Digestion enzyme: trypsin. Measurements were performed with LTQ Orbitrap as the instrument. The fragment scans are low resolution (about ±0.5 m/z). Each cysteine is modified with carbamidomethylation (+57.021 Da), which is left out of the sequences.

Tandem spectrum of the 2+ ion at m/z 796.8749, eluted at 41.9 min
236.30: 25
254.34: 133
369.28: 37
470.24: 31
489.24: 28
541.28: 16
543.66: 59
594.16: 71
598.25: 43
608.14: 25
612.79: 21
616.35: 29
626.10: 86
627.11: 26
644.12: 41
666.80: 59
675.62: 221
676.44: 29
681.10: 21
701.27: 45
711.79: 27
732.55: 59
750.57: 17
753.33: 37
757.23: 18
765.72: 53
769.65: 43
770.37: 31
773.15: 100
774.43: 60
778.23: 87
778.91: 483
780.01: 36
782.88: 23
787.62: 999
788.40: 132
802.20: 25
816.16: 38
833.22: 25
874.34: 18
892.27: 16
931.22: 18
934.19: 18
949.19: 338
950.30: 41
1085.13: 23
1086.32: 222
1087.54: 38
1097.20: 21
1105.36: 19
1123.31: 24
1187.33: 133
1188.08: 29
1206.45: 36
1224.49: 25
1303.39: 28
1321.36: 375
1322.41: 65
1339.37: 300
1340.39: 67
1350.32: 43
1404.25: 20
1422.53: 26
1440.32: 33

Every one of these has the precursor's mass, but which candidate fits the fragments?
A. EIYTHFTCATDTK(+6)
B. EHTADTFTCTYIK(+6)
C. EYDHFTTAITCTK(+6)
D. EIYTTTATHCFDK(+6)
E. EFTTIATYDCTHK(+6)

Pick A, EIYTHFTCATDTK(+6). The b and y ion matches total 21 for A, 4 for B, 4 for C, 10 for D and 4 for E.

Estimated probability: 99%
Peak annotations: y4 470.24, y6 701.27, y7 802.20, y8 949.19, y9 1086.32, y9++ 543.66, y10 1187.33, y10++ 594.16, y11 1350.32, y11++ 675.62, b5 644.12, b7 892.27, b9 1123.31, b10 1224.49, b11 1339.37, b12 1440.32, y8-H2O 931.22, b4-H2O 489.24, b5-H2O 626.10, b6-H2O 773.15, b7-H2O 874.34, b9-H2O 1105.36, b10-H2O 1206.45, b11-H2O 1321.36, b12-H2O 1422.53, prec-H2O++ 787.62, b5-H2O isotope 627.11, y8 isotope 950.30, b11-H2O isotope 1322.41, b11 isotope 1340.39